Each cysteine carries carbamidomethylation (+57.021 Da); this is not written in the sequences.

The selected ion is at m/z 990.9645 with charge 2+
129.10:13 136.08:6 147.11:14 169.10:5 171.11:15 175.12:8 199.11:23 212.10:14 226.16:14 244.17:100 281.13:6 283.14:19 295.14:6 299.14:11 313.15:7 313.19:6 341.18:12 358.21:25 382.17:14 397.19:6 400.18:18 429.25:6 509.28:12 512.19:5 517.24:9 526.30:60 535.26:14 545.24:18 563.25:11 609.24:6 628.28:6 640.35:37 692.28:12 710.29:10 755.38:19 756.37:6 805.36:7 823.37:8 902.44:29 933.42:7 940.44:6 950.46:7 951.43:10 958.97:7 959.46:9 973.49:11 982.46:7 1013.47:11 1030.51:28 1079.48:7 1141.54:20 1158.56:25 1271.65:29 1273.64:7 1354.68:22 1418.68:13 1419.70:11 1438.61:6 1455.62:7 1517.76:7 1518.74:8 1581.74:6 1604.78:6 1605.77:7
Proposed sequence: TPNSYM[+15.9949]LQQFDNPANPK - 99%
Modifications: oxidation on M6 | Molecular formula: C86H129N23O29S | Calculated mass: 1979.9047 Da | Bonds covered: 16 of 16 | Source protein: Cysteine synthase, chloroplastic/chromoplastic (OASB, P47999) | Residues: 209-225 | Neutral mass: 1979.914 Da | Order not fixed by the main ion series: none
Matched peaks: y1 at 147.11; y2 at 244.17; y3 at 358.21; y4 at 429.25; y5 at 526.30; y6 at 640.35; y7 at 755.38; y8 at 902.44; y9 at 1030.51; y10 at 1158.56; y11 at 1271.65; y12 at 1418.68; y13 at 1581.74; y16++ at 940.44; b2 at 199.11; b3 at 313.15; b4 at 400.18; b5 at 563.25; b6 at 710.29; b7 at 823.37; b8 at 951.43; b9 at 1079.48; b12 at 1455.62; y1-H2O at 129.10; y2-H2O at 226.16; y3-NH3 at 341.18; y5-NH3 at 509.28; y9-NH3 at 1013.47; y10-NH3 at 1141.54; y12-CH4SO at 1354.68; y14-CH4SO at 1604.78; b3-H2O at 295.14; b4-H2O at 382.17; b5-H2O at 545.24; b6-H2O at 692.28; b7-H2O at 805.36; b8-H2O at 933.42; b12-NH3 at 1438.61; a2 at 171.11; a5 at 535.26; precursor-CH4SO++ at 958.97; precursor-NH3++ at 982.46; internal PA at 169.10; internal PN at 212.10; internal PNS-H2O at 281.13; internal NPA at 283.14; internal PNS at 299.14; internal NPAN at 397.19; internal PNSYM[+15.9949] at 609.24; imm(Y) at 136.08; precursor-CH4SO++ M+1 at 959.46

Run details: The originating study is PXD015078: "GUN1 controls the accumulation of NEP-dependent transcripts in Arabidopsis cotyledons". Sample origin: Arabidopsis thaliana. The sample was digested using trypsin. Instrument = Q Exactive.